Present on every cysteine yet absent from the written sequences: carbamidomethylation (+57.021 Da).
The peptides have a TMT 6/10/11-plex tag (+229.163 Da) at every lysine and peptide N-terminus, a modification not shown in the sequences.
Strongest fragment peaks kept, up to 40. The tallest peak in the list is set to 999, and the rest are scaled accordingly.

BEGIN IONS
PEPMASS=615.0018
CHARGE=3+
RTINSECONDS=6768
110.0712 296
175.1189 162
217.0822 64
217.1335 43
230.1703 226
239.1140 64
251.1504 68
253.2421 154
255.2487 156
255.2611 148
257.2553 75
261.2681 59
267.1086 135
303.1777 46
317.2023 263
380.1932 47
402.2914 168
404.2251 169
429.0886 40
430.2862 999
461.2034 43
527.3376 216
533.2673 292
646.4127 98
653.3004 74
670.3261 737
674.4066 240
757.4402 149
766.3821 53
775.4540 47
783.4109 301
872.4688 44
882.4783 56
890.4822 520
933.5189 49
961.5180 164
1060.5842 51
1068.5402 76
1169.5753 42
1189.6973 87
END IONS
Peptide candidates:
1) SLPFTDAVIHETQR (99%)
Modifications: only the fixed ones; Elemental formula: C79[13C]4H132N21[15N]O25; Intensity explained: 88%; Protein: Uncharacterized protein (A0A3Q2DC51); Location: 34-47; Organism: Cyprinodon variegatus; Precursor neutral mass: 1841.984 Da; Residues whose order the peaks leave open: none
Identified fragments: 110.0712 = immonium H; 175.1189 = y1; 217.0822 = int TD; 230.1703 = whole tag; 239.1140 = int HE-CO; 251.1504 = int IH; 267.1086 = int HE; 303.1777 = y2; 317.2023 = b1; 380.1932 = int IHE; 402.2914 = a2; 404.2251 = y3; 430.2862 = b2; 461.2034 = int PFTD; 527.3376 = b3; 533.2673 = y4; 646.4127 = a4; 653.3004 = y5-NH3; 670.3261 = y5; 674.4066 = b4; 757.4402 = b5-H2O; 766.3821 = y6-NH3; 775.4540 = b5; 783.4109 = y6; 872.4688 = b6-H2O; 882.4783 = y7; 890.4822 = b6; 933.5189 = a7; 961.5180 = b7; 1060.5842 = b8; 1068.5402 = y9

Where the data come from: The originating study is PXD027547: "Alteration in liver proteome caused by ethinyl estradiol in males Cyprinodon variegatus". Material from Cyprinodon variegatus was analysed. Experimental condition: run type: fraction series; material: liver; sex: male; TMT mix: 5 ethinyl estradiol 100 ng/L pools and 5 solvent control (DMSO) pools; time: 7 days exposure. The protease here was trypsin. The spectra were recorded on LTQ Orbitrap Elite.